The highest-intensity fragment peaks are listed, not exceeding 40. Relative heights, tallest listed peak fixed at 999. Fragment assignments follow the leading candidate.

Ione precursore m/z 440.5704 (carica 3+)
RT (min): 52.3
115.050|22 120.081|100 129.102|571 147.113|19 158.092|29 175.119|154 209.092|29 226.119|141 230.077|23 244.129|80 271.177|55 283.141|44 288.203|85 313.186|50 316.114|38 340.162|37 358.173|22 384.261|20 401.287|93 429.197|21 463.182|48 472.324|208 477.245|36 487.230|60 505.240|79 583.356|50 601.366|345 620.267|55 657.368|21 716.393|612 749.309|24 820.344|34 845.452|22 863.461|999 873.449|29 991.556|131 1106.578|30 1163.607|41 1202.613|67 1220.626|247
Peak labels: [(175.119, "y1 +R"), (288.203, "y2 +I"), (401.287, "y3 +I"), (472.324, "y4 +A"), (601.366, "y5 +E"), (716.393, "y6 +D"), (863.461, "y7 +F"), (991.556, "y8 +K"), (1106.578, "y9 +D"), (1163.607, "y10 +G"), (1220.626, "y11 +G"), (158.092, "y1-17"), (271.177, "y2-17"), (384.261, "y3-17"), (583.356, "y5-18"), (845.452, "y7-18"), (1202.613, "y11-18"), (129.102, "a2"), (115.050, "int(GG)"), (230.077, "int(GGD)"), (244.129, "int(DK)"), (316.114, "int(DEA)"), (358.173, "int(GGDK)"), (429.197, "int(DEAI)"), (463.182, "int(FDEA)"), (120.081, "imm. F")]
Top candidate: VGGDKFDEAIIR
How sure: 0.99
Molecular formula: C58H94N16O19 | Precursor error: +1.0 ppm | Intensity explained: 86% | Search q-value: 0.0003 | Measured neutral mass: 1318.689 Da

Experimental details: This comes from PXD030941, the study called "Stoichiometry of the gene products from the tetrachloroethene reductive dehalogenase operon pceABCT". Enzyme used for proteolysis: trypsin. Tandem mass spectra were obtained on Orbitrap Exploris 480.